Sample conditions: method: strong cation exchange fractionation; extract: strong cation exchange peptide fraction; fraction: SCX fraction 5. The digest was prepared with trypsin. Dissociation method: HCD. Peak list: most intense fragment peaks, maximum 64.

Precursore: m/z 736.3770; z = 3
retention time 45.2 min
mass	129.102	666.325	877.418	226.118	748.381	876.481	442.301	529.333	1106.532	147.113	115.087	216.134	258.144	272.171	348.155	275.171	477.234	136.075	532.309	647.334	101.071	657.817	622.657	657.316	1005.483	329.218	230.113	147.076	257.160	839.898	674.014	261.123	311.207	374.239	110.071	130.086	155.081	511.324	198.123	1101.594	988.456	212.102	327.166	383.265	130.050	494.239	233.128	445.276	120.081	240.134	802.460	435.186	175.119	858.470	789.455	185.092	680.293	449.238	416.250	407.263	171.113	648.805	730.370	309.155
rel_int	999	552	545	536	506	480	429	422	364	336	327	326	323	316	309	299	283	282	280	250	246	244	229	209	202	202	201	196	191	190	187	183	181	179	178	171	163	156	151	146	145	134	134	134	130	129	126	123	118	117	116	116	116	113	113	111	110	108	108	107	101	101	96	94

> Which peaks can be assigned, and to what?
129.102: y1-H2O
666.325: y12++
877.418: y8
226.118: int. PQ
748.381: y7
876.481: b8
442.301: b4
529.333: b5
1106.532: y10
147.113: y1
216.134: b2
258.144: y2-NH3
348.155: int. SPY
275.171: y2
136.075: immonium Y
532.309: y5
647.334: y6
101.071: immonium Q
657.817: y12-NH3++
657.316: y12-H2O++
1005.483: y9
329.218: b3
230.113: int. QT
257.160: y2-H2O
839.898: y15++
261.123: int. PY
311.207: b3-H2O
374.239: y3
130.086: y1-NH3
511.324: b5-H2O
198.123: b2-H2O
1101.594: b10
988.456: y9-NH3
212.102: int. QT-H2O
327.166: int. PQT
494.239: y9-H2O++
233.128: int. PY-CO
445.276: y4
435.186: int. SPYS
858.470: b8-H2O
789.455: b7
185.092: int. SP
171.113: int. AV
730.370: b13++
309.155: int. PQT-H2O

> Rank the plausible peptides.
SKLLSPYSPQTQETDSAVQK - firm, 99%

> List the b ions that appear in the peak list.
b2, b3, b4, b5, b7, b8, b10 and b13.

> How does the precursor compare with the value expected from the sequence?
Theory gives m/z 736.3779; the error is then -1.2 ppm.

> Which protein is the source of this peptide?
Disco-interacting protein 2 homolog B (DIP2B, Q9P265), residues 46 to 65.